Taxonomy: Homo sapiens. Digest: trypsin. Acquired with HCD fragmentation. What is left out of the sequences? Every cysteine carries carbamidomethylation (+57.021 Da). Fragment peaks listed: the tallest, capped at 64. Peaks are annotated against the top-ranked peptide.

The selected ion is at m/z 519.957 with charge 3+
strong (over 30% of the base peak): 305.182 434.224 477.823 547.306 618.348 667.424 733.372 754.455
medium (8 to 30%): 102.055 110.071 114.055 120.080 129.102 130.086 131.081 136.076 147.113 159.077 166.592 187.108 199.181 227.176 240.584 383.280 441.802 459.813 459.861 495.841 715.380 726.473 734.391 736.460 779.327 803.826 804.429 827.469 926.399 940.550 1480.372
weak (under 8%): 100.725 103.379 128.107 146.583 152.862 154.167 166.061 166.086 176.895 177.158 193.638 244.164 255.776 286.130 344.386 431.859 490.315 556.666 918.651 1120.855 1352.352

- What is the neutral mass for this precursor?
  By the relation M = (m/z − 1.00728) × 3, M is 1556.849 Da.

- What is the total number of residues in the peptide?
  15 residues in total.

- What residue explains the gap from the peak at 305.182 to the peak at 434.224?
  The residue mass of glutamate (E) is 129.043, which matches the gap of 129.042.

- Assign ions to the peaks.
  y1 +K at 147.113, y3 +SA at 305.182, y4 +E at 434.224, y5 +L at 547.306, y6 +A at 618.348, y7 +D at 733.372, b2 +LL at 227.176, b3 +R at 383.280, b6 +LGN at 667.424, b7 +S at 754.455, y1-H2O at 129.102, y1-NH3 at 130.086, a2 at 199.181, int SA-CO at 131.081, int SA at 159.077, imm. E at 102.055

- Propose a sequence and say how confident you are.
  LLRLGNSADALESAK
Probability: 99%